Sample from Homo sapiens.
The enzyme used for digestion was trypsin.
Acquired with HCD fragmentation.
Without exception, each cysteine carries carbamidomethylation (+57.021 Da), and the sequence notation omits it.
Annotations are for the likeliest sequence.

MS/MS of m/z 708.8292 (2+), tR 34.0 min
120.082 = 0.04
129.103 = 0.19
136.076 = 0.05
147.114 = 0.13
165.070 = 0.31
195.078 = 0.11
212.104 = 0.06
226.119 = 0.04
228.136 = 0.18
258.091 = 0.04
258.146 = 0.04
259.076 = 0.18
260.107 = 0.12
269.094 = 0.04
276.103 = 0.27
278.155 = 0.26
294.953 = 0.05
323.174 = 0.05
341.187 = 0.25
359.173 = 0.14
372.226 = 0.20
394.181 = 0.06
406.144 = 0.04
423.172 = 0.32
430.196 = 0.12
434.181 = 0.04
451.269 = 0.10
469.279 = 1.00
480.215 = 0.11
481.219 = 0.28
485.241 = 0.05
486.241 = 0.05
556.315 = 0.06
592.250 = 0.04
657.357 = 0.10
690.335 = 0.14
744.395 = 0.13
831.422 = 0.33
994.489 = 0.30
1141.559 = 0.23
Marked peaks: y1 +K at 147.114, y3 +PQ at 372.226, y4 +P at 469.279, y5 +S at 556.315, y6 +T at 657.357, y7 +S at 744.395, y8 +S at 831.422, y9 +Y at 994.489, y10 +F at 1141.559, b2 +M(ox)Q at 276.103, b3 +F at 423.172, y1-H2O at 129.103, y2-NH3 at 258.146, y4-H2O at 451.269, b2-CH4SO at 212.104, b2-H2O at 258.091, b2-NH3 at 259.076, b3-CH4SO at 359.173, b3-NH3 at 406.144, PQ internal at 226.119, PPQ internal at 323.174, F immonium at 120.082, Y immonium at 136.076
Proposed sequence: M(ox)QFYSSTSPPQK
Probability correct: 99%
Modifications: oxidation on M1; Molecular formula: C62H93N15O21S; Precursor error: +3.3 ppm; Explained intensity: 65%; Bond coverage: 9 of 11; Source protein: Cilia- and flagella-associated protein 47 (CFAP47, Q6ZTR5); Protein's organism: Homo sapiens; Measured neutral mass: 1415.644 Da